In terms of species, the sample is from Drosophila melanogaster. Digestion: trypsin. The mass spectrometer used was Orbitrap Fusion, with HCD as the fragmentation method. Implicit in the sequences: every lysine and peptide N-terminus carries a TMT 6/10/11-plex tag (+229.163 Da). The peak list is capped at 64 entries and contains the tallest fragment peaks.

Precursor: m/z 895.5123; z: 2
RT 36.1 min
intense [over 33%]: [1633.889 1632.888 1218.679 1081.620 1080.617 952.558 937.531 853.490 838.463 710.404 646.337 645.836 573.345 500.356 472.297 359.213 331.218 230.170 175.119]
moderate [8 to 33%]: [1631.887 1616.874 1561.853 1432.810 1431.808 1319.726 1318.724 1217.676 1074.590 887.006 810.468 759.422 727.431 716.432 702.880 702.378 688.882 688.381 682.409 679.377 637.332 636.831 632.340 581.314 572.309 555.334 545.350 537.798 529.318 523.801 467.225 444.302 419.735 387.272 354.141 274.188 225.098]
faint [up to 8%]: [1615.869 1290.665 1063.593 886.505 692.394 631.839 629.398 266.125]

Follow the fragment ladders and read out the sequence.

The 2+ precursor ion, m/z 895.5123, has neutral mass 1789.010 Da.

y ladder (C-terminus first), start = water + proton (19.018):
y1 175.119: +156.101 = R
y2 274.188: +99.069 = V
y3 387.272: +113.084 = L/I
y4 500.356: +113.084 = L/I
y5 629.398: +129.042 = E
y6 716.432: +87.034 = S
y7 853.490: +137.058 = H
y8 952.558: +99.068 = V
y9 1080.617: +128.059 = Q
y10 1217.676: +137.059 = H
y11 1318.724: +101.048 = T
y12 1431.808: +113.084 = L/I
Last y -> MH+ (whole peptide): 358.21 = E with the terminal +229.16

For the b series, read from the N-terminus and start from a proton (1.007):
b1 359.213: +358.206 = E with the terminal +229.16
b2 472.297: +113.084 = L/I
b3 573.345: +101.048 = T
b4 710.404: +137.059 = H
b5 838.463: +128.059 = Q
b6 937.531: +99.068 = V
b7 1074.590: +137.059 = H
b9 1290.665: +216.075 = maybe C + L/I, or D + T, or E + S; order not shown

The matching peptide is ELTHQVHSEILVR; 1789.005 Da is its calculated mass. The ladders do not distinguish L from I.

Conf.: 99%
Ions assigned:
- 175.119: y1+
- 225.098: internal-HS
- 230.170: intact tag
- 266.125: internal-HQ
- 274.188: y2+
- 331.218: a1+
- 354.141: internal-HSE
- 359.213: b1+
- 387.272: y3+
- 444.302: a2+
- 467.225: internal-HSEI
- 472.297: b2+
- 500.356: y4+
- 537.798: b7++
- 545.350: a3+
- 555.334: b3-H2O+
- 572.309: b8-H2O++
- 573.345: b3+
- 581.314: b8++
- 629.398: y5+
- 636.831: b9-H2O++
- 637.332: b9-H2O++ 13C
- 645.836: b9++
- 646.337: b9++ 13C
- 682.409: a4+
- 692.394: b4-H2O+
- 702.378: b10++
- 702.880: b10++ 13C
- 710.404: b4+
- 716.432: y6+
- 810.468: a5+
- 838.463: b5+
- 853.490: y7+
- 886.505: p-H2O++
- 887.006: p-NH3++
- 937.531: b6+
- 952.558: y8+
- 1063.593: y9-NH3+
- 1074.590: b7+
- 1080.617: y9+
- 1081.620: y9+ 13C
- 1217.676: y10+
- 1218.679: y10+ 13C
- 1290.665: b9+
- 1318.724: y11+
- 1319.726: y11+ 13C
- 1431.808: y12+
- 1432.810: y12+ 13C